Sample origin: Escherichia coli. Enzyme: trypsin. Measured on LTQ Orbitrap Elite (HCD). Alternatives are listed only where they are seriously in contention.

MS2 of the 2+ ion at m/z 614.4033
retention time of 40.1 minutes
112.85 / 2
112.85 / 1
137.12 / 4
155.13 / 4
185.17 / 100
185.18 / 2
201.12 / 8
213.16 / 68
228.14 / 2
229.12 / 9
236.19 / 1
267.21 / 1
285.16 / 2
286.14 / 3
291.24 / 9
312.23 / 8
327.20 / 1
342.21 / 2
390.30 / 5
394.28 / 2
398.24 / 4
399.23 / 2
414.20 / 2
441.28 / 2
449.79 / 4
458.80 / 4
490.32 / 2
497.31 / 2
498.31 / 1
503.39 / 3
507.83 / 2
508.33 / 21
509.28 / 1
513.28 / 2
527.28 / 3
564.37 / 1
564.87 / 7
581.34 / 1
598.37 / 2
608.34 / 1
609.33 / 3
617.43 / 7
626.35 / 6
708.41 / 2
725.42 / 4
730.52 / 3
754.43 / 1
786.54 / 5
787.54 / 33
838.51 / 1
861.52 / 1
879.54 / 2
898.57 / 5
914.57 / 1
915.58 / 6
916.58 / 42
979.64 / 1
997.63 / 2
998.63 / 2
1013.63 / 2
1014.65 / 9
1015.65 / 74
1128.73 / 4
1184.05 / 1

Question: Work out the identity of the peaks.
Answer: 155.13 y(1) +K(+8.01), 291.24 y(2) +K(+8.01), 390.30 y(3) +V, 503.39 y(4) +L, 617.43 y(5) +N, 730.52 y(6) +I, 787.54 y(7) +G, 916.58 y(8) +E, 458.80 y(8)++, 1015.65 y(9) +V, 508.33 y(9)++, 1128.73 y(10) +I, 564.87 y(10)++, 213.16 b(2) +VI, 312.23 b(3) +V, 441.28 b(4) +E, 725.42 b(7) +GIN, 838.51 b(8) +L, 137.12 y(1)-H2O, 898.57 y(8)-H2O, 449.79 y(8)-H2O++, 997.63 y(9)-H2O, 185.17 a(2), 201.12 internal VE-CO, 228.14 internal IN, 229.12 internal VE, 236.19 internal VK(+8.01), 285.16 internal GIN, 286.14 internal VEG, 327.20 internal NLV, 342.21 internal IVE, 398.24 internal GINL, 399.23 internal IVEG, 414.20 internal EGIN, 998.63 y(9)-H2O 13C

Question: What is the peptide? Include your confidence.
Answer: {"VIVEGINLVK(+8.01)K(+8.01)": "99%"}

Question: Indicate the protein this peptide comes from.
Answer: Large ribosomal subunit protein uL24 (rplX, P60625), residues 34 to 44.